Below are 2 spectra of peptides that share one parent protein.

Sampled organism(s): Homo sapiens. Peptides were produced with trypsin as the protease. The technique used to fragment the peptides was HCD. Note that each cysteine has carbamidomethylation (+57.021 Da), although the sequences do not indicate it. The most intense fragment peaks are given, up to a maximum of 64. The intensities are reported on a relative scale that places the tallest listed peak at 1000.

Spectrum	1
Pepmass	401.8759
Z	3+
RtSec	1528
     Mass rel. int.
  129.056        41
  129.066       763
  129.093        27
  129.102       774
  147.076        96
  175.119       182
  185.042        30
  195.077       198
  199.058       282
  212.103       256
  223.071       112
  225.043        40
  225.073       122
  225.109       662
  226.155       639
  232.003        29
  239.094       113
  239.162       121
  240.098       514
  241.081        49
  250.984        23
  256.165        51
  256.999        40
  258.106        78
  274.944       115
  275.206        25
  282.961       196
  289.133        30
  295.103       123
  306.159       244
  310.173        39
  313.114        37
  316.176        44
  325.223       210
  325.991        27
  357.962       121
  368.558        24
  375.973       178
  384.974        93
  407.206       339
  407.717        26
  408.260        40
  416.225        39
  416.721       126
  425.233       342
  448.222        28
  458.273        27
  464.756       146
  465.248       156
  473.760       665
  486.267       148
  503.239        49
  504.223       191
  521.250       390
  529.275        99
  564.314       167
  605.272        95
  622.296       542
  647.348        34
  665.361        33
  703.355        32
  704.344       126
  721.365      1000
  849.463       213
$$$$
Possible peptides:
#1 EQPKVTNTMR, almost certain
Peak annotations:
m/z 175.119: y1
m/z 226.155: internal-PK
m/z 240.098: b2-H2O
m/z 241.081: b2-NH3
m/z 258.106: b2
m/z 289.133: y2-NH3
m/z 306.159: y2
m/z 316.176: y8 3+
m/z 325.223: internal-PKV
m/z 407.206: y3
m/z 416.225: y7-H2O 2+
m/z 416.721: y7-NH3 2+
m/z 425.233: y7 2+
m/z 464.756: y8-H2O 2+
m/z 465.248: b4-H2O
m/z 473.760: y8 2+
m/z 503.239: y4-H2O
m/z 504.223: y4-NH3
m/z 521.250: y4
m/z 529.275: y9-NH3 2+
m/z 564.314: b5-H2O
m/z 605.272: y5-NH3
m/z 622.296: y5
m/z 665.361: b6-H2O
m/z 703.355: y6-H2O
m/z 704.344: y6-NH3
m/z 721.365: y6
m/z 849.463: y7

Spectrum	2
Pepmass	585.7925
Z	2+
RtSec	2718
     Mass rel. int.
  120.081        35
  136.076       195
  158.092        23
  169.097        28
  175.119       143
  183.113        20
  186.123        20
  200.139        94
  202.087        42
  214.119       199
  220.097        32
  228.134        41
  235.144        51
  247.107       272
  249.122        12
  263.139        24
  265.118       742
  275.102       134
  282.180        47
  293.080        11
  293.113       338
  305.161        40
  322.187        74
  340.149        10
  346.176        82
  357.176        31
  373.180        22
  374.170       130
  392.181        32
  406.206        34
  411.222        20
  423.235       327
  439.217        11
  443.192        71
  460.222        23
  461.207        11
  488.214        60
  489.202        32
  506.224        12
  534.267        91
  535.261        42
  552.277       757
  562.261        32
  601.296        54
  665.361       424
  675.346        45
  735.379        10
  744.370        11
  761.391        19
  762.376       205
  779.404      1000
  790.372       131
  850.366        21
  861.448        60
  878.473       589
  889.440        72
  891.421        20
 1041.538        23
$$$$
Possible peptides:
#1 EYVNIQ[Deamidated]TFR, almost certain
Peak annotations:
m/z 120.081: F immonium
m/z 136.076: Y immonium
m/z 158.092: y1-NH3
m/z 175.119: y1
m/z 186.123: internal-VN-CO
m/z 200.139: internal-NI-CO
m/z 214.119: internal-VN
m/z 228.134: internal-NI
m/z 235.144: internal-YV-CO
m/z 249.122: internal-TF
m/z 263.139: internal-YV
m/z 265.118: a2
m/z 275.102: b2-H2O
m/z 293.113: b2
m/z 305.161: y2-NH3
m/z 322.187: y2
m/z 357.176: internal-NIQ[Deamidated]
m/z 374.170: b3-H2O
m/z 392.181: b3
m/z 406.206: y3-NH3
m/z 423.235: y3
m/z 488.214: b4-H2O
m/z 489.202: b4-NH3
m/z 506.224: b4
m/z 534.267: y4-H2O
m/z 552.277: y4
m/z 601.296: b5-H2O
m/z 665.361: y5
m/z 761.391: y6-H2O
m/z 762.376: y6-NH3
m/z 779.404: y6
m/z 861.448: y7-NH3
m/z 878.473: y7
m/z 1041.538: y8

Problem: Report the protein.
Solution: Inositol polyphosphate 5-phosphatase OCRL (OCRL, Q01968).

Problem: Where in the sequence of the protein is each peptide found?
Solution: EQPKVTNTMR (198-207), EYVNIQTFR (233-241).

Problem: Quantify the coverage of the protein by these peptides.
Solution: They cover 2% of the protein, 19 of its 901 residues.